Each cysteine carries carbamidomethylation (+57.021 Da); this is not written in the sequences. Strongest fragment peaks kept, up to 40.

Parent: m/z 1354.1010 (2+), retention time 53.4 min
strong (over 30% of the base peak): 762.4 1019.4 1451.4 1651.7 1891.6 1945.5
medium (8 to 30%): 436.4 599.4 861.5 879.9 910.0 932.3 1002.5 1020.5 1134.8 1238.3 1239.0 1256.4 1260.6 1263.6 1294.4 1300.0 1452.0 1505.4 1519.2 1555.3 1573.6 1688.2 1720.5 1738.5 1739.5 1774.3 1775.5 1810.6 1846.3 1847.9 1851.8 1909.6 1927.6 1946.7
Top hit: SSSTAYMQLSSLTSEDSAVYYCTR
Match probability: 0.99
Error: +3.2 ppm
Intensity explained: 61%
Precursor neutral mass: 2706.187 Da
Order taken from the database: S1-Q8, S11-L12, T13-S14, C22-R24
Marked peaks:
  436.4 y3+
  599.4 y4+
  762.4 y5+
  861.5 y6+
  932.3 y7+
  1019.4 y8+
  1263.6 y10+
  1451.4 y12+
  1651.7 y14+
  1738.5 y15+
  1851.8 y16+
  1256.4 b12+
  1573.6 b15+
  1775.5 b17+
  1945.5 b19+
  1002.5 y8-NH3+
  1020.5 y8+ 13C
  1739.5 y15+ 13C

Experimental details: The material is from Mus musculus. enzyme=trypsin. Data were collected with CID fragmentation on LTQ Orbitrap Discovery. Fragment tolerance: 0.5 m/z.